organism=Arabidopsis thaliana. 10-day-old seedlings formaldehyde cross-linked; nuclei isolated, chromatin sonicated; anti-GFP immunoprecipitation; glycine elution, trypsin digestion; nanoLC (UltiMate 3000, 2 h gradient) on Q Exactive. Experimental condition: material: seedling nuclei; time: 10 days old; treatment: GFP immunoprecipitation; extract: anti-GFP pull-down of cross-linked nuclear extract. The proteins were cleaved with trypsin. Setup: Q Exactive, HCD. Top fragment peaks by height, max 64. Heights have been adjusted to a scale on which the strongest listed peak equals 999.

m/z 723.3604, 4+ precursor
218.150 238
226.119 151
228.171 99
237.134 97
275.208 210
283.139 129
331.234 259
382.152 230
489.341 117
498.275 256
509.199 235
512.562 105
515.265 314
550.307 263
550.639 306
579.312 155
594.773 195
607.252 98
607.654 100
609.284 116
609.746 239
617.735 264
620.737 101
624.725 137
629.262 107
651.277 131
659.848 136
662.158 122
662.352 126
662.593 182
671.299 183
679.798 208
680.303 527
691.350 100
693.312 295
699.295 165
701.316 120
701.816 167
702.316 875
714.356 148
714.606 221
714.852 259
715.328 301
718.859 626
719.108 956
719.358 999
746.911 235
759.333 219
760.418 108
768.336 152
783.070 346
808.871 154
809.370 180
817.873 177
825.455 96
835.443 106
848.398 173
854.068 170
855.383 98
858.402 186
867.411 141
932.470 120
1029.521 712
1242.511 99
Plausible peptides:
1. EDGNKPGKEDGN[Deamidated]GVHVVKPGDTVNDIAK [45%]
2. EDGN[Deamidated]KPGKEDGNGVHVVKPGDTVNDIAK [40%]
Positional isomers that this scan does not fully resolve.
Source protein: Immunoglobulin G-binding protein A (spa, P38507)
Position in protein: 401-428
Taxon: Staphylococcus aureus
Fragment ions under the best match: {"218.15": "y2+", "228.17": "int VK", "237.13": "int VH", "331.23": "y3+", "498.28": "y14+++", "512.56": "b15+++", "515.27": "y10++", "550.31": "y16+++", "550.64": "y16+++ isotope", "579.31": "y11++", "607.65": "y18+++", "680.30": "b7-H2O+", "718.86": "precursor-H2O++++", "719.11": "precursor-NH3++++", "719.36": "precursor-NH3++++ isotope", "746.91": "y14++", "759.33": "b15-H2O++", "760.42": "y7+", "768.34": "b15++", "783.07": "y23+++", "808.87": "b16-H2O++", "809.37": "b16-H2O++ isotope", "817.87": "b16++", "854.07": "b25+++", "858.40": "b17-H2O++", "867.41": "b17++", "932.47": "y9+", "1029.52": "y10+"}